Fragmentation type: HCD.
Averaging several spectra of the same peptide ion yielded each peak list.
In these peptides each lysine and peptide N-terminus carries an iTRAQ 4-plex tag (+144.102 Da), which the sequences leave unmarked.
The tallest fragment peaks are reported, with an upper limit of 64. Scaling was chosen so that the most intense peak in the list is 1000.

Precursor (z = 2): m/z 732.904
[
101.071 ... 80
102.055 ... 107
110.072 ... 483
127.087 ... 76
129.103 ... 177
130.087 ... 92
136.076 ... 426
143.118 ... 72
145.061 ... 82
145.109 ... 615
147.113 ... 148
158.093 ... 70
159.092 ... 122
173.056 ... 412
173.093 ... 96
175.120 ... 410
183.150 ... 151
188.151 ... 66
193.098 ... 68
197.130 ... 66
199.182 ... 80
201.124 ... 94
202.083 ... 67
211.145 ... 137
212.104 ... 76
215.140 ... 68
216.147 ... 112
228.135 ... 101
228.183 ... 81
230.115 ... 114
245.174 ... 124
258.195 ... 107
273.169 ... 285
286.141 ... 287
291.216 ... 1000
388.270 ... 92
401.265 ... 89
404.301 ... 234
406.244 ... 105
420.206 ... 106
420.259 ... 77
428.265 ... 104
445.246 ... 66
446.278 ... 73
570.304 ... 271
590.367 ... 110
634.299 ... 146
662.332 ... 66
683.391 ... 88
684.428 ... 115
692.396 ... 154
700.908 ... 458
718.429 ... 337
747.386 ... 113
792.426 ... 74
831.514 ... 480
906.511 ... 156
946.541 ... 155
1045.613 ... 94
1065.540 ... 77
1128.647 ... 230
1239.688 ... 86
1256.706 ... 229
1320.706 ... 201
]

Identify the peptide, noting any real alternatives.
QM[Oxidation]VDIPSFLVR, 99%

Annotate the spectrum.
- y1+ +R, 175.120
- y6+, 718.429
- y7+ +I, 831.514
- y8+ +D, 946.541
- y9+ +V, 1045.613
- b1+ +Q, 273.169
- b2+ +M[Oxidation], 420.206
- b4+ +VD, 634.299
- b5+ +I, 747.386
- y1-NH3+, 158.093
- y10-CH4SO+, 1128.647
- b4-CH4SO+, 570.304
- b5-CH4SO+, 683.391
- a1+, 245.174
- prec-CH4SO++, 700.908
- int. IPSF, 445.246
- imm(Q), 101.071
- intact tag, 145.109

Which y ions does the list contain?
y1, y6, y7, y8 and y9.

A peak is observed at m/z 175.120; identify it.
What appears at m/z 175.120 is y1+, namely the last residue (R), charge 1+.